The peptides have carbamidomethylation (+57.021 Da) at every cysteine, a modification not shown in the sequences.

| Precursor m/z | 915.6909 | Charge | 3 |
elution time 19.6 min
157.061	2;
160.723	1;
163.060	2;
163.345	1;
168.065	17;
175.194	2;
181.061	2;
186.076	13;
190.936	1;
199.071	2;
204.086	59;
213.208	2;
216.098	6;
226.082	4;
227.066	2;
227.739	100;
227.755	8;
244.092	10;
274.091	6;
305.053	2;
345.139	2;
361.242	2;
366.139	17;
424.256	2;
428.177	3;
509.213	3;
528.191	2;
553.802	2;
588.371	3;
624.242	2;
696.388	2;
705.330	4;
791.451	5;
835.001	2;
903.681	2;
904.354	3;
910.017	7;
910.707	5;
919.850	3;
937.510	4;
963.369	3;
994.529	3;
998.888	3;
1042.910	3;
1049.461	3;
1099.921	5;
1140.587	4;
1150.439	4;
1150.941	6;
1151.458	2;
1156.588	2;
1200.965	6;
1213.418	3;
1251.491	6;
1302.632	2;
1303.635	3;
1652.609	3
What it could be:
  NETTTDSASSVTNSHDENACDSSCR - fairly confident
PTMs: only the fixed ones | Monoisotopic mass: 2744.0522 Da | Bond coverage: 11 of 24 | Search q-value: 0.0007 | Precursor neutral mass: 2744.051 Da | Order not shown by the fragments: N1-E2, D6-S7, S10-V11, T12-H15, D16-C20, S22-R25
Assigned peaks: 216.098 (a2), 226.082 (b2-H2O), 227.066 (b2-NH3), 244.092 (b2), 345.139 (b3), 428.177 (b4-H2O), 509.213 (y4), 624.242 (y5), 910.017 (p-NH3^3), 919.850 (y16^2), 963.369 (y17^2), 998.888 (y18^2), 1099.921 (y20^2), 1150.439 (y21^2), 1150.941 (y21^2+i), 1200.965 (y22^2), 1213.418 (y10), 1251.491 (y23^2), 1652.609 (y14)

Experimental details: Enzyme used for proteolysis: trypsin. Fragmented using HCD.